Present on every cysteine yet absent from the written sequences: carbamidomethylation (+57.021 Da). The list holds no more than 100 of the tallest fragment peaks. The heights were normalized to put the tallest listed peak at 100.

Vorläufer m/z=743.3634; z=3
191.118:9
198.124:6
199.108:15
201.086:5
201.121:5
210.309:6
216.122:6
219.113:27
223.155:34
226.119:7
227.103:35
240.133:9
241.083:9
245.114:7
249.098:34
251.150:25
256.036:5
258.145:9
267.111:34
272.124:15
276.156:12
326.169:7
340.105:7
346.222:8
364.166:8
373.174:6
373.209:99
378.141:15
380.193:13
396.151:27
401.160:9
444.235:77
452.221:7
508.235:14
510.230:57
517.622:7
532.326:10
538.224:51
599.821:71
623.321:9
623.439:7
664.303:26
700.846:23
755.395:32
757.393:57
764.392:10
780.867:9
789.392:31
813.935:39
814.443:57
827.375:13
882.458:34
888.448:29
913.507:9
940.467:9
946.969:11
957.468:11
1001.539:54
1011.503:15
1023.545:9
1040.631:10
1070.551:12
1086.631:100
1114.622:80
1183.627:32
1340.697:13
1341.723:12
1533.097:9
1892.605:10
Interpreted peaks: 444.235 (y3-CH4SO); 757.393 (y13-CH4SO^2); 510.230 (a5); 538.224 (b5); 789.392 (y13^2); 272.124 (b3); 508.235 (y3); 764.392 (b7); 780.867 (y13-NH3^2); 401.160 (b4); 373.174 (a4)
Peptide call: AAEEHLLSDGLALREDWM[Oxidation]R, probability 0.90
Mods: oxidation on M18 | Molecular formula: C95H150N28O32S | Matched intensity: 21% | Bond coverage: 6 of 18 | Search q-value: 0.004 | Source protein: Soluble NSF attachment protein, SNAP family protein (LMXM_02_0310, E9AJJ4) | Species: Leishmania mexicana | Precursor neutral mass: 2227.068 Da | Order not shown by the fragments: A1-E3, S8-D16, W17-R19

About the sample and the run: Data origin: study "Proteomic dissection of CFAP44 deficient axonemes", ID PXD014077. Source organism: Leishmania mexicana MHOM/GT/2001/U1103. The sample: strain: MHOM/GT/2001/U1103 Cas9 T7; material: flagellar skeletons (axonemes) of promastigotes; genotype: parental (Cas9 T7); extract: detergent- and salt-insoluble flagellar skeleton fraction. Proteolysis: trypsin. How were the spectra acquired? On Q Exactive, using HCD.